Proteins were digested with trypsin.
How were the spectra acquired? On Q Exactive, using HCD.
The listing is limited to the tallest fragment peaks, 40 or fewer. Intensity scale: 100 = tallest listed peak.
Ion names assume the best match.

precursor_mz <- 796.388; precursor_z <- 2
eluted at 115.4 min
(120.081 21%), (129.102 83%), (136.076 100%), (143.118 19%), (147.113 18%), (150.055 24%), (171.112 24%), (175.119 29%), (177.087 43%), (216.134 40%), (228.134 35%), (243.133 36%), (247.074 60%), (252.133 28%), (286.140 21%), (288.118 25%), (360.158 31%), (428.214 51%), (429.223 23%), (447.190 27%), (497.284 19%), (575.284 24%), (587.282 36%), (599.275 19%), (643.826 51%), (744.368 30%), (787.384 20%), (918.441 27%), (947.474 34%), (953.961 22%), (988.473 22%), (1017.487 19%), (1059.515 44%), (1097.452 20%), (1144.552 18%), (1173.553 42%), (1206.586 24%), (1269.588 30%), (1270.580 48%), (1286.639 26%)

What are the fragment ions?
177.087 [y2]; 1017.487 [y10]; 247.074 [b2]; 360.158 [b3]; 447.190 [b4]; 575.284 [b5]; 988.473 [b9]; 1059.515 [b10]; 1173.553 [b11]; 587.282 [b11^2]; 1286.639 [b12]; 643.826 [b12^2]; 288.118 [y3-H2O]; 787.384 [parent-H2O^2]; 286.140 [int(PST)]; 428.214 [int(ANLE)]; 599.275 [int(PSTQAN)]

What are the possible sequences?
MDLSKPSTQANLESA
Probability correct: 0.99

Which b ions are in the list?
b2, b3, b4, b5, b9, b10, b11 and b12.